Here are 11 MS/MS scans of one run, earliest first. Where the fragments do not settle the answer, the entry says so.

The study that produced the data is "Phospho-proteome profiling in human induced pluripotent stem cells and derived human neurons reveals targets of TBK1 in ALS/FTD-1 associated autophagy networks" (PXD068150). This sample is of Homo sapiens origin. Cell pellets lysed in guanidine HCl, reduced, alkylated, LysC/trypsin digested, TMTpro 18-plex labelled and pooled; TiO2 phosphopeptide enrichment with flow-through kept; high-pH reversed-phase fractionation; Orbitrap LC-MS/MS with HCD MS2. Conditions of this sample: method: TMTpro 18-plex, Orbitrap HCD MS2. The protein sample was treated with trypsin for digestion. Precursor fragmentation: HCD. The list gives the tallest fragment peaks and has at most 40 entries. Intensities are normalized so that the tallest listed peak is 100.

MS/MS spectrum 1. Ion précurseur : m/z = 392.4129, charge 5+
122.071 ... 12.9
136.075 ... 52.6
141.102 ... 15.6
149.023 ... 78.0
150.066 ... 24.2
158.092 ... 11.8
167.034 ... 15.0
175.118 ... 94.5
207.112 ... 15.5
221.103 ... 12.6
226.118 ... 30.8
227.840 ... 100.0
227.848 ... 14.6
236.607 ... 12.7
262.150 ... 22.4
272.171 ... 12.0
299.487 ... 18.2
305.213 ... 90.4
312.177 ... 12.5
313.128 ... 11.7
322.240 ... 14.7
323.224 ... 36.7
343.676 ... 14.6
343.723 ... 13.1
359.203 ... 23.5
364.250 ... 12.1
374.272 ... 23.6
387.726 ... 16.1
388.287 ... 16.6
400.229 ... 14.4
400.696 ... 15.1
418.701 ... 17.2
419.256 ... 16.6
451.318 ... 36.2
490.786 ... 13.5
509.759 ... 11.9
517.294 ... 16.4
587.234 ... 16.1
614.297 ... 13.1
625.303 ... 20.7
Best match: (tmtpro)-NEHDK(tmtpro)TPEHSR
Confidence: 0.70
Annotated peaks: 158.092 y1-NH3; 175.118 y1; 262.150 y2; 305.213 cleaved tag; 400.696 b4²⁺; 419.256 b1; 625.303 y5

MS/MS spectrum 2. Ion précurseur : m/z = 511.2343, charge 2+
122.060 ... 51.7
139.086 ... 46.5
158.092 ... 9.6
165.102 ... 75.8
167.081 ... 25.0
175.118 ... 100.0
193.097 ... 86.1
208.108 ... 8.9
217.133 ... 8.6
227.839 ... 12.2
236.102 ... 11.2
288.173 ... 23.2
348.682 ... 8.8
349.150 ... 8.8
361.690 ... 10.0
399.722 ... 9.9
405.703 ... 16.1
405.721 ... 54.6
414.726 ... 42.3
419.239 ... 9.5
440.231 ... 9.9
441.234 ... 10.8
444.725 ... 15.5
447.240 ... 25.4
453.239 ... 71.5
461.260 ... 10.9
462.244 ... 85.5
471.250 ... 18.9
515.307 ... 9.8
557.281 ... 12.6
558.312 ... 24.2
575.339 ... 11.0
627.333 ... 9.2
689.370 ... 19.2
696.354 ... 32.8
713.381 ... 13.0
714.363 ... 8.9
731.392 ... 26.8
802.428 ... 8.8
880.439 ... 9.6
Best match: unassigned

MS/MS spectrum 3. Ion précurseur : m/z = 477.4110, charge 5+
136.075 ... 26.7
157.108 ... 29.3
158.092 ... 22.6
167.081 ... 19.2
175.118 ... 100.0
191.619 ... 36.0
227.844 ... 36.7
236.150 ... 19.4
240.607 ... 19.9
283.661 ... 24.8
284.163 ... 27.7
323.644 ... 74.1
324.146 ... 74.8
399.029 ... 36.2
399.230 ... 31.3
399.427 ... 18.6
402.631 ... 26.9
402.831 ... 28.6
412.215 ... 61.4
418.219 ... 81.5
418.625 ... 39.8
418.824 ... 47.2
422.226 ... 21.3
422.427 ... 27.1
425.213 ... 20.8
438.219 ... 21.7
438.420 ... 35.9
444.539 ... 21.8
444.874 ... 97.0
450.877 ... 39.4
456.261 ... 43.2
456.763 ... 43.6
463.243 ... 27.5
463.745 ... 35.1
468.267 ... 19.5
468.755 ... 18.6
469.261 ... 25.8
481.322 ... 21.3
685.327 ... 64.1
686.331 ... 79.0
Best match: unknown

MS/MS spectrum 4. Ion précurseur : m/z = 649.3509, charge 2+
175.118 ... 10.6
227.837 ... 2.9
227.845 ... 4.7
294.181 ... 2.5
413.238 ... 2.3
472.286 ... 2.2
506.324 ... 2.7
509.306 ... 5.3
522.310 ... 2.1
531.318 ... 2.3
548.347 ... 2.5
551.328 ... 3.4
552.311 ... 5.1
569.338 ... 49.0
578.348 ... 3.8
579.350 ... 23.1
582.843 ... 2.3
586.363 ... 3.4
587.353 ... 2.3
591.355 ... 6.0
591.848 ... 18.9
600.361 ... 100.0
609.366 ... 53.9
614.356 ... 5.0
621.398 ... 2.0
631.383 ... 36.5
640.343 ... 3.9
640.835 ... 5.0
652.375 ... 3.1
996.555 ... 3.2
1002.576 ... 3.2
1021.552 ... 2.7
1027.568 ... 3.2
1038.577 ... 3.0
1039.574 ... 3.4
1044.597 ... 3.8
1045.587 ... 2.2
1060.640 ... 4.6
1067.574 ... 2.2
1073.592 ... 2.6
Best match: (tmtpro)-SRT(ph)PPVTR
Confidence: 0.98
Annotated peaks: 175.118 y1; 294.181 PPV internal; 472.286 y4; 531.318 b2-NH3; 548.347 b2; 551.328 y5-H2O; 552.311 y5-NH3; 569.338 y5; 600.361 parent-H3PO4²⁺; 631.383 b3-H3PO4; 640.343 parent-H2O²⁺; 640.835 parent-NH3²⁺; 652.375 y6-H3PO4

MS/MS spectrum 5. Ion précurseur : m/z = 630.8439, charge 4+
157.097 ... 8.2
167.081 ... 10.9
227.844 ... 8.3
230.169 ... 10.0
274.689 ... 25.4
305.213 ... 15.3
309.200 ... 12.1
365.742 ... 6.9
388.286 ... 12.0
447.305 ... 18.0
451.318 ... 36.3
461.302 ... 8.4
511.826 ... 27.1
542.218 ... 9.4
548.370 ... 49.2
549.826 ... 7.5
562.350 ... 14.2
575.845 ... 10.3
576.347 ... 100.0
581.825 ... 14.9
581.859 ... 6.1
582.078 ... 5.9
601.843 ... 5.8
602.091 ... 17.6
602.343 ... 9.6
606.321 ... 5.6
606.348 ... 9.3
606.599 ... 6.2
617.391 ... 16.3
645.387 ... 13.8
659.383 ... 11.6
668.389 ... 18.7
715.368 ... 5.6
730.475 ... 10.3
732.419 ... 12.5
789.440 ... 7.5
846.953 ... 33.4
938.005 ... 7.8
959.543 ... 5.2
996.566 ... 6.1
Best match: unassigned

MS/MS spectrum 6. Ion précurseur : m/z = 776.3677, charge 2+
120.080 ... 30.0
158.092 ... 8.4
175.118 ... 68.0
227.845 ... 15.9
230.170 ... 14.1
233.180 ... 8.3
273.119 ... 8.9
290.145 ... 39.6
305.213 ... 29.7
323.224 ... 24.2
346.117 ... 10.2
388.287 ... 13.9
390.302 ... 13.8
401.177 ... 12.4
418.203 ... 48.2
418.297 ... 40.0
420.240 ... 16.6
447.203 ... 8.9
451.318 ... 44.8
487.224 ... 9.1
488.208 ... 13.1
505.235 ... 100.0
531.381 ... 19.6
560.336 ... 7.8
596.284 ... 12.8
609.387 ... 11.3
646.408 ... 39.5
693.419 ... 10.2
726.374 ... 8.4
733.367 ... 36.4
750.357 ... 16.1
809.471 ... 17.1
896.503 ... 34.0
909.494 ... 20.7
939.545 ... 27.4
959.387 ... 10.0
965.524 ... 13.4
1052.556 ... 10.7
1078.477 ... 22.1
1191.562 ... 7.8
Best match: not identified

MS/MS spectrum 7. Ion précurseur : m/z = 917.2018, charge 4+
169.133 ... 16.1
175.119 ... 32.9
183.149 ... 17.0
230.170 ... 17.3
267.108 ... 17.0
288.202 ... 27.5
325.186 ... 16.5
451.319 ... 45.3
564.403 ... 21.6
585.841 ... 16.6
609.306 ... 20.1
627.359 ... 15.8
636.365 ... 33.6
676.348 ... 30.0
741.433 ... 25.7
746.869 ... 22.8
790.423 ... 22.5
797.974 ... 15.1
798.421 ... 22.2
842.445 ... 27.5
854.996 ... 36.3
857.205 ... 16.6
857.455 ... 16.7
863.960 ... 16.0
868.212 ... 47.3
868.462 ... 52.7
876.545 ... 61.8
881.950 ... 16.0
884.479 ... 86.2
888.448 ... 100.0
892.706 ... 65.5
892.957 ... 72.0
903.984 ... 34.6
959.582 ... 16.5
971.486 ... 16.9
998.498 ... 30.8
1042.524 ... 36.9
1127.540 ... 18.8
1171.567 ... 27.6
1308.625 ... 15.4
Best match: (tmtpro)-S(ph)K(tmtpro)SYNTPLLNPVQEHEAEGAAAGGTS(ph)IR
Confidence: 0.35
Next best: (tmtpro)-SK(tmtpro)S(ph)YNTPLLNPVQEHEAEGAAAGGTS(ph)IR (0.30); (tmtpro)-SK(tmtpro)SYNT(ph)PLLNPVQEHEAEGAAAGGTS(ph)IR (0.10); (tmtpro)-S(ph)K(tmtpro)SYNTPLLNPVQEHEAEGAAAGGT(ph)SIR (0.05)
Same sequence; the site is what is uncertain.
Annotated peaks under the best match: 175.119 y1; 288.202 y2; 325.186 LNP internal; 585.841 b5-H3PO4²⁺; 636.365 b6-H3PO4²⁺; 676.348 b6-H2O²⁺; 741.433 b8-H3PO4²⁺; 790.423 b8²⁺; 797.974 b9-H3PO4²⁺; 842.445 y10-H3PO4; 854.996 b10-H3PO4²⁺; 892.706 parent-H3PO4⁴⁺; 892.957 parent-H3PO4⁴⁺+i; 903.984 b10²⁺; 971.486 y11-H3PO4; 1042.524 y12-H3PO4; 1171.567 y13-H3PO4; 1308.625 y14-H3PO4

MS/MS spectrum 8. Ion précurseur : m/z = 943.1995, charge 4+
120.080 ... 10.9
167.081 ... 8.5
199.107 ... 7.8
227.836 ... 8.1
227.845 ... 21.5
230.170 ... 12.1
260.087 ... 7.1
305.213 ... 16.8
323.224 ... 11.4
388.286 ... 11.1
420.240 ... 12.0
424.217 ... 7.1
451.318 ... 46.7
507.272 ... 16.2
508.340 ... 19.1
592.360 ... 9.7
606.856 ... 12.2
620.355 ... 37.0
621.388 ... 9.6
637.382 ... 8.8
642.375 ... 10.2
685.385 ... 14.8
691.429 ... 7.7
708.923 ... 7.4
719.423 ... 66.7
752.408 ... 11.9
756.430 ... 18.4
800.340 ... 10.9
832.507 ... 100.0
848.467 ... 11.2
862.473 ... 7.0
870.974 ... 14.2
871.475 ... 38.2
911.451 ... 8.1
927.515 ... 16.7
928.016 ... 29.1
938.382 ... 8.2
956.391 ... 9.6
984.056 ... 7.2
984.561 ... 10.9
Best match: not identified

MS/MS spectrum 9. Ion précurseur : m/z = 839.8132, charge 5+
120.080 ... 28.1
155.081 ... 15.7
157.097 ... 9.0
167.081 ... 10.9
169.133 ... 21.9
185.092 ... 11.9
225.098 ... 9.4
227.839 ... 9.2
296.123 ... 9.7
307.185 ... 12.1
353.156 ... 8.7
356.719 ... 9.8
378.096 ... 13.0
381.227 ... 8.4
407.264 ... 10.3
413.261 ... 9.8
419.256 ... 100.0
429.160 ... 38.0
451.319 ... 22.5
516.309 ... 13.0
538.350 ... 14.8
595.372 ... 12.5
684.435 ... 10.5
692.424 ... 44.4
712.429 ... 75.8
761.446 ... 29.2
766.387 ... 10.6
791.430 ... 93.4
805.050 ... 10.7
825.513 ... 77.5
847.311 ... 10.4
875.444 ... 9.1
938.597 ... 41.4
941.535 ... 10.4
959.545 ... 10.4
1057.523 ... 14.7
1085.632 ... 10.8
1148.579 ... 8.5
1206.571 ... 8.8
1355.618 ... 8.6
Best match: (tmtpro)-NPPVLIM(ox)NDSEGPVPSEDFSGAVLSHQPTS(ph)PGSK(tmtpro)
Confidence: 0.90
Annotated peaks: 120.080 imm(F); 155.081 GP internal; 157.097 PS-CO internal; 167.081 PS-H2O internal; 185.092 PS internal; 225.098 SH internal; 353.156 SHQ internal; 381.227 y5-H3PO4²⁺; 407.264 PPVL internal; 419.256 b1; 429.160 PSED internal; 451.319 y1; 516.309 b2; 538.350 y2; 595.372 y3; 684.435 a4; 692.424 y4; 712.429 b4; 761.446 y5-H3PO4; 825.513 b5; 875.444 y14²⁺; 938.597 b6; 959.545 y7-H3PO4; 1057.523 y7; 1085.632 b7; 1206.571 y20²⁺

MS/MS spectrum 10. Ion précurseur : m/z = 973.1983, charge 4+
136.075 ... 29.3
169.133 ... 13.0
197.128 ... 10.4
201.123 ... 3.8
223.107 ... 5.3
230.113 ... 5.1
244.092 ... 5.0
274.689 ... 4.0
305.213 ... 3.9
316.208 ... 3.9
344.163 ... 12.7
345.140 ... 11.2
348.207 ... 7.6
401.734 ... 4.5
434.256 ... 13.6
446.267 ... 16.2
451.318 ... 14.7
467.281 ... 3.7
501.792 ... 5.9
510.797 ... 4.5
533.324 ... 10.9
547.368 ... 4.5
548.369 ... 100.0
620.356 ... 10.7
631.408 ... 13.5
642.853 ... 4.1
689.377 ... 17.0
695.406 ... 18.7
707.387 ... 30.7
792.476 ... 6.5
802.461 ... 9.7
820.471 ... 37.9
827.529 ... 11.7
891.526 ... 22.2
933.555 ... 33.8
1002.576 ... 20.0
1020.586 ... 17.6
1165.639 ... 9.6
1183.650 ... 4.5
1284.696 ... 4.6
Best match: (tmtpro)-EVSSLLSYTQDLTGDGDGEDGDGSDT(ph)PVM(ox)PK(tmtpro)
Confidence: 0.40
Next best: (tmtpro)-EVSSLLSYTQDLTGDGDGEDGDGS(ph)DTPVM(ox)PK(tmtpro) (0.30); (tmtpro)-EVSSLLSYTQDLT(ph)GDGDGEDGDGSDTPVM(ox)PK(tmtpro) (0.20)
Same sequence; the site is what is uncertain.
Annotated peaks under the best match: 136.075 imm(Y); 169.133 PV-CO internal; 197.128 PV internal; 201.123 SL internal; 230.113 TQ internal; 244.092 QD internal; 274.689 y2²⁺; 305.213 cleaved tag; 316.208 y3-CH4SO²⁺; 344.163 PVM(ox) internal; 345.140 TQD internal; 348.207 y3²⁺; 434.256 b1; 446.267 y5²⁺; 451.318 y1; 533.324 b2; 548.369 y2; 620.356 b3; 631.408 y3-CH4SO; 689.377 b4-H2O; 695.406 y3; 707.387 b4; 792.476 a5; 802.461 b5-H2O; 820.471 b5; 827.529 y5-CH4SO; 891.526 y5; 933.555 b6; 1002.576 b7-H2O; 1020.586 b7; 1165.639 b8-H2O; 1183.650 b8; 1284.696 b9

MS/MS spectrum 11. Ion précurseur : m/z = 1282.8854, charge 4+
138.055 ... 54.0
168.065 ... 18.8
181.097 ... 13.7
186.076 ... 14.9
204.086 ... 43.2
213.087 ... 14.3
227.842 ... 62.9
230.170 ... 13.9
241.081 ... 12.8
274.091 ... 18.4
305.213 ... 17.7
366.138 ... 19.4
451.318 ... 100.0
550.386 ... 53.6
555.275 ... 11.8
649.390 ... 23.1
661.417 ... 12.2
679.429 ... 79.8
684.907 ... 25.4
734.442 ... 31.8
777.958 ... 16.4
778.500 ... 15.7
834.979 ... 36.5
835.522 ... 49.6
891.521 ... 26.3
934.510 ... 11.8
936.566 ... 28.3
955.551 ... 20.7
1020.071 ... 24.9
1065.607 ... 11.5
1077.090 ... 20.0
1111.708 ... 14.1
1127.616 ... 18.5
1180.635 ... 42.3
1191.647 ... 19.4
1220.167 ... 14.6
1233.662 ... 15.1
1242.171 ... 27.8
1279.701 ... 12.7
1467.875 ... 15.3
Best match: (tmtpro)-FK(tmtpro)VQGEAVSNIQENTQTPTVQEES(ph)EEEEVDETGVEVK(tmtpro)
Confidence: 0.55
Next best: (tmtpro)-FK(tmtpro)VQGEAVSNIQENTQTPT(ph)VQEESEEEEVDETGVEVK(tmtpro) (0.25); (tmtpro)-FK(tmtpro)VQGEAVSNIQENTQT(ph)PTVQEESEEEEVDETGVEVK(tmtpro) (0.20)
Same sequence; the site is what is uncertain.
Annotated peaks under the best match: 305.213 cleaved tag; 451.318 y1; 550.386 y2; 555.275 PTVQE internal; 649.390 b6²⁺; 661.417 y3-H2O; 679.429 y3; 684.907 b7²⁺; 734.442 b8²⁺; 777.958 b9²⁺; 778.500 y4; 834.979 b10²⁺; 835.522 y5; 891.521 b11²⁺; 936.566 y6; 955.551 b12²⁺; 1020.071 b13²⁺; 1065.607 y7; 1077.090 b14²⁺; 1111.708 b4; 1127.616 b15²⁺; 1180.635 y8; 1191.647 b16²⁺; 1233.662 b17-NH3²⁺; 1242.171 b17²⁺; 1279.701 y9; 1467.875 b8